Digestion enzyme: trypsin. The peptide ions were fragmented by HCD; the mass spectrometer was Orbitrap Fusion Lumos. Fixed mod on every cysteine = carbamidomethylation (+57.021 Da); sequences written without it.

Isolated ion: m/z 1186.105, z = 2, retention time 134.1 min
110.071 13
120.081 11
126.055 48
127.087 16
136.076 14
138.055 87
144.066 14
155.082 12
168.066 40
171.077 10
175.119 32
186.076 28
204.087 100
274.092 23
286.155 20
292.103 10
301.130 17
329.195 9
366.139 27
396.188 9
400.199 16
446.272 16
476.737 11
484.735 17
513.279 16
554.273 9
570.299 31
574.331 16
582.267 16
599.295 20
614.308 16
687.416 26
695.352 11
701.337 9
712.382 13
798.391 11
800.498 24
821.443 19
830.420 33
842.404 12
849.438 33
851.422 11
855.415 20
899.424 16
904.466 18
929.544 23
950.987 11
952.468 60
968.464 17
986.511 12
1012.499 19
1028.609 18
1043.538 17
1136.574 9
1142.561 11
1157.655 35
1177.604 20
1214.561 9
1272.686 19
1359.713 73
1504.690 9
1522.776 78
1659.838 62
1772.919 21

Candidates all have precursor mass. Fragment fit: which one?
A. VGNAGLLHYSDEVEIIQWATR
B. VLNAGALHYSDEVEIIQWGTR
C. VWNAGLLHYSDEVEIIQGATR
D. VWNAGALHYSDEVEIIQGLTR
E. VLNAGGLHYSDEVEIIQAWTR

Option D. The number of matched b and y ions is 3 for A, 3 for B, 7 for C, 25 for D and 3 for E.

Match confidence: 99%
Matched peaks: y1 at 175.119; y4 at 446.272; y5 at 574.331; y6 at 687.416; y7 at 800.498; y8 at 929.544; y9 at 1028.609; y10 at 1157.655; y11 at 1272.686; y12 at 1359.713; y13 at 1522.776; y14 at 1659.838; y14++ at 830.420; y15 at 1772.919; y17++ at 950.987; y18++ at 986.511; y19++ at 1043.538; y20++ at 1136.574; b2 at 286.155; b3 at 400.199; b6 at 599.295; b7 at 712.382; b8 at 849.438; b9 at 1012.499; b11 at 1214.561; b6-NH3 at 582.267; b7-NH3 at 695.352; a8 at 821.443; prec-NH3++ at 1177.604; int. WN at 301.130; immonium H at 110.071; immonium Y at 136.076